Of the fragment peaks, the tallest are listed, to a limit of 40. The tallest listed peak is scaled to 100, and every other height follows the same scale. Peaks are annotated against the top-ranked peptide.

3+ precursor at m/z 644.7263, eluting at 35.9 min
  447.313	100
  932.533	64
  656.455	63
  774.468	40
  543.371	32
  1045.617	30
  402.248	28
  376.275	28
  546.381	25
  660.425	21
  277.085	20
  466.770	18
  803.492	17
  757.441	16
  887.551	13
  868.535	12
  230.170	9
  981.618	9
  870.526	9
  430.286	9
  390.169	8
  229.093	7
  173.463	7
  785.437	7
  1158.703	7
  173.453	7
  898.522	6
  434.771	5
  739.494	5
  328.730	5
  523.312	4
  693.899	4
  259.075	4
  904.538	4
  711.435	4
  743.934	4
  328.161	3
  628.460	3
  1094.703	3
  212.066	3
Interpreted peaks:
229.09	int NN
230.17	intact tag
259.08	int M[Oxidation]E-H2O
277.09	int M[Oxidation]E
328.16	int NNV
376.28	y1
390.17	int IM[Oxidation]E
430.29	b2
447.31	y2
543.37	b3
546.38	y3
628.46	a4
656.46	b4
660.43	y4
739.49	b5-CH4SO
757.44	y5-NH3
774.47	y5
803.49	b5
868.54	b6-CH4SO
870.53	y6-NH3
887.55	y6
904.54	a6
932.53	b6
981.62	b7-CH4SO
1045.62	b7
1094.70	b8-CH4SO
1158.70	b8
Peptide call: [TMT6plex]-TVLIM[Oxidation]ELINNVAK[TMT6plex]
Confidence: 99%
Modified residues: a TMT 6/10/11-plex tag on the N-terminus, oxidation on M5 and a TMT 6/10/11-plex tag on K13
Molecular formula: C81[13C]8H156N18[15N]2O24S
Theoretical neutral mass: 1931.1531 Da
Matched intensity: 85%
Backbone bonds with an ion: 11 of 12
From protein: ATP synthase F(1) complex subunit beta, mitochondrial (ATP5F1B, P06576)
Order not fixed by the main ion series: T1-V2

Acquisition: Taxonomy: Homo sapiens. Sample details: material: sperm from semen; clinical group: normal. The proteins underwent trypsin digestion. Instrument = Orbitrap Fusion; fragmentation = HCD.